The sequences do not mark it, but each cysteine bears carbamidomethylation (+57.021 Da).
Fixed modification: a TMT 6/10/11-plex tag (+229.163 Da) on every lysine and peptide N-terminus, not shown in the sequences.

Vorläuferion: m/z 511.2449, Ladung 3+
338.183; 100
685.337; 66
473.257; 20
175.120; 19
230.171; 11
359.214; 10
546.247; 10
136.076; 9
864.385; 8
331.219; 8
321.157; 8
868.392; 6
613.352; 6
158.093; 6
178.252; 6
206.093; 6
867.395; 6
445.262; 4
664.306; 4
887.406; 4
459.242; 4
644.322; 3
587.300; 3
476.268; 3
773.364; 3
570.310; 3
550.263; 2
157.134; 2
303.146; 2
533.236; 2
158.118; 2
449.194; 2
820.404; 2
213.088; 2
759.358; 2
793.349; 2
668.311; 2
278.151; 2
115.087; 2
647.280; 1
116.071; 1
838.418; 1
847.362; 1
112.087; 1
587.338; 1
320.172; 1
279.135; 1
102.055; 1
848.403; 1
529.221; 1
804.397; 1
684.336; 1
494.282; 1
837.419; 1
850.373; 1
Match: NDQGENVPCNR
Certainty: probable
Calculated mass: 1530.7048 Da
Protein's organism: Desulfitobacterium hafniense
Order not shown by the fragments: N1-D2, C9-N10
Ions assigned:
102.055,imm. E
112.087,imm. R-NH3
158.093,y_1-NH3
175.120,y_1
230.171,whole tag
449.194,y_3
459.242,b_2
529.221,y_4-NH3
546.247,y_4
587.300,b_3
644.322,b_4
759.358,y_6
773.364,b_5
887.406,b_6

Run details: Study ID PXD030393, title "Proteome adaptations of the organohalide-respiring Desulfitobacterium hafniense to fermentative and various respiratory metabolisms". The analysed material came from Desulfitobacterium hafniense DCB-2. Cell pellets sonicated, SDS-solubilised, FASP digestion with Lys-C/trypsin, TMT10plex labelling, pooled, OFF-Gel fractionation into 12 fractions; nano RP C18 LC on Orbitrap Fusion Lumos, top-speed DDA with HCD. Experimental condition: strain: DCB-2; material: cells; extract: OFF-Gel peptide fraction; fraction: 01. The protease here was trypsin. Spectra were recorded on Orbitrap Fusion Lumos using HCD fragmentation.